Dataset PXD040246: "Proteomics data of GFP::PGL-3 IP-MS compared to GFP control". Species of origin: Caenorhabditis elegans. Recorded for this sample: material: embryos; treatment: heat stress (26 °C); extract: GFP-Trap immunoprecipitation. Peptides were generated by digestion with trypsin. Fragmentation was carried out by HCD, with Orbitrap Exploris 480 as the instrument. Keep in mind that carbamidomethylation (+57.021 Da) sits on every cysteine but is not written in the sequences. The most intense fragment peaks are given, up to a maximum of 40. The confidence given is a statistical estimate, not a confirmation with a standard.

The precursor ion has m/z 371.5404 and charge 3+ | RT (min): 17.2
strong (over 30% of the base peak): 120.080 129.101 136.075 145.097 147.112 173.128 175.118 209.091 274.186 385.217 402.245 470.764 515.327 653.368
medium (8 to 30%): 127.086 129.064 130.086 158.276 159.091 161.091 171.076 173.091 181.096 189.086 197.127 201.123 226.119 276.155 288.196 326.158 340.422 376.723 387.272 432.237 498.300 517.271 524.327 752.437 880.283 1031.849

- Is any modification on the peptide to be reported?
  Nope.

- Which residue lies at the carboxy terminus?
  Arginine, i.e. R.

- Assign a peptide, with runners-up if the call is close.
  * TASTVEHVIR	very strong, 99%

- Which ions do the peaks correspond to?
  a2 = 145.10, b2 = 173.09, y1 = 175.12, y6++ = 376.72, y3 = 387.27, y8++ = 470.76, y4 = 524.33, y5 = 653.37, y6 = 752.44

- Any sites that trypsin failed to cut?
  None present.